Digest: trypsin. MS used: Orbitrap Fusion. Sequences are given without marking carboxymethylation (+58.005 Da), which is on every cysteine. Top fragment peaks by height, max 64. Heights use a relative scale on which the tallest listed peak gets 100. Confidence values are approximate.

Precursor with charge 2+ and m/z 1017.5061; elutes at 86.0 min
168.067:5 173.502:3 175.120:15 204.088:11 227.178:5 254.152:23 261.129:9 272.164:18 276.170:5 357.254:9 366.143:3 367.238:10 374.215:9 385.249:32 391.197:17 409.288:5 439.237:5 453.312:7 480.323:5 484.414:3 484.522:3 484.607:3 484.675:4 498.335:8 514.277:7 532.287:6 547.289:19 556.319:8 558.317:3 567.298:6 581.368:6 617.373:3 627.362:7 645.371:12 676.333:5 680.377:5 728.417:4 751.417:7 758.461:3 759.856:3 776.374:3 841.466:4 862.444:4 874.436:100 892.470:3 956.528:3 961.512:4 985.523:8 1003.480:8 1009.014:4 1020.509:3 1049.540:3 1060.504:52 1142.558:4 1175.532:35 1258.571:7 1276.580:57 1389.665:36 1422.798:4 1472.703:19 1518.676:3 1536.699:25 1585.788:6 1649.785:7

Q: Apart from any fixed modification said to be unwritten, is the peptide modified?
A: Yes. Modification entry: oxidation on M6.

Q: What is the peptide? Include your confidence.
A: ASILIM[Oxidation]LTDGEPTEGVTDR
ID confidence: 99%

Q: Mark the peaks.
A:
| m/z | ion |
|---|---|
| 874.436 | y8 |
| 1276.580 | y12 |
| 1060.504 | y10 |
| 1389.665 | y13 |
| 1175.532 | y11 |
| 385.249 | b4 |
| 1536.699 | y14 |
| 254.152 | b3-H2O |
| 547.289 | y5 |
| 1472.703 | y14-CH4SO |
| 272.164 | b3 |
| 391.197 | y3 |
| 175.120 | y1 |
| 645.371 | b6 |
| 367.238 | b4-H2O |
| 374.215 | internal LIM[Oxidation] |
| 261.129 | internal IM[Oxidation] |
| 357.254 | a4 |
| 985.523 | parent-CH4SO^2 |
| 1003.480 | y9 |
| 498.335 | b5 |
| 1649.785 | y15 |
| 1258.571 | y12-H2O |
| 627.362 | b6-H2O |
| 1585.788 | y15-CH4SO |
| 581.368 | b6-CH4SO |
| 227.178 | internal IL |
| 676.333 | y6 |
| 480.323 | b5-H2O |
| 956.528 | b9-H2O |
| 758.461 | b7 |
| 759.856 | y14-H2O^2 |
| 617.373 | a6 |